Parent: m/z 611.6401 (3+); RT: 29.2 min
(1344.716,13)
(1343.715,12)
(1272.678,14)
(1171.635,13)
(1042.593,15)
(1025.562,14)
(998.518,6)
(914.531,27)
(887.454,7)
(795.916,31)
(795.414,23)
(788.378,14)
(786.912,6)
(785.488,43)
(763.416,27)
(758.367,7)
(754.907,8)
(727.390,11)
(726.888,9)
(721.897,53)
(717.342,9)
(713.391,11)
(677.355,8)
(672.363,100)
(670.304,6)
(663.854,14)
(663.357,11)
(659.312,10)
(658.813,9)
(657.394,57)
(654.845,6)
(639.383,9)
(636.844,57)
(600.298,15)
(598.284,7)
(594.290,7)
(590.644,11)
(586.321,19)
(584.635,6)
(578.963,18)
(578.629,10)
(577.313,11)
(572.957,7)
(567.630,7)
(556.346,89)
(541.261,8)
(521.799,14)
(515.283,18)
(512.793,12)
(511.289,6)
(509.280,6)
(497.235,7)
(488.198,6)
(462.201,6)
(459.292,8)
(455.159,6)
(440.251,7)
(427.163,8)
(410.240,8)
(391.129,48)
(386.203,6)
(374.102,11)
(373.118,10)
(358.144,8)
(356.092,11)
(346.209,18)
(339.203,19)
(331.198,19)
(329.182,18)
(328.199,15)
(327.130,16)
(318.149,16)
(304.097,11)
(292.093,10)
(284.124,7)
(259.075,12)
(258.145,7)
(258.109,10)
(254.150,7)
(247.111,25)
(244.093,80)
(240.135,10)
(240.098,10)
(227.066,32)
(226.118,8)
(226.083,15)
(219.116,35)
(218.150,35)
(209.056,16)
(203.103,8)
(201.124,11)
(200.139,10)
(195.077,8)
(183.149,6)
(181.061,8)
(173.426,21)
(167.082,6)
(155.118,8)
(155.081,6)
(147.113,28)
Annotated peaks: 147.113: y1 | 200.139: y2-H2O | 201.124: y2-NH3 | 218.150: y2 | 219.116: M[+15.9949]V-CO internal | 226.083: b2-H2O | 227.066: b2-NH3 | 240.098: EQ-H2O internal | 240.135: EK-H2O internal | 244.093: b2 | 247.111: M[+15.9949]V internal | 258.109: EQ internal | 258.145: EK internal | 318.149: M[+15.9949]VA internal | 327.130: b3-CH4SO | 328.199: y3-H2O | 329.182: y3-NH3 | 339.203: PLQ internal | 346.209: y3 | 373.118: b3-H2O | 374.102: b3-NH3 | 386.203: QEK internal | 391.129: b3 | 410.240: PLQA internal | 440.251: TPLQ internal | 459.292: y4 | 488.198: TEQE internal | 497.235: b5-CH4SO | 512.793: y9-H2O^2 | 521.799: y9^2 | 556.346: y5 | 577.313: y10-H2O^2 | 586.321: y10^2 | 598.284: b6-CH4SO | 636.844: y11^2 | 639.383: y6-H2O | 657.394: y6 | 663.357: y12-H2O^2 | 663.854: y12-NH3^2 | 672.363: y12^2 | 721.897: y13^2 | 763.416: y14-CH4SO^2 | 785.488: y7 | 795.414: y14^2 | 795.916: y14^2+i | 914.531: y8 | 1025.562: y9-NH3 | 1042.593: y9 | 1171.635: y10 | 1272.678: y11 | 1343.715: y12 | 1344.716: y12+i
Peptide candidates:
* DQM[+15.9949]VATEQEKTPLQAK, almost certain
Formula: C76H129N21O29S | Theoretical neutral mass: 1831.8986 Da | Bonds covered: 14 of 15 | From protein: Calcium-transporting ATPase (atp2a1l, A0A1S3NFL1) | Neutral mass: 1831.898 Da

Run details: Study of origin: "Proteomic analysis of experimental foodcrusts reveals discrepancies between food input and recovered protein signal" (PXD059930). Digest: trypsin. The spectra come from Orbitrap Fusion, and fragmentation was by HCD.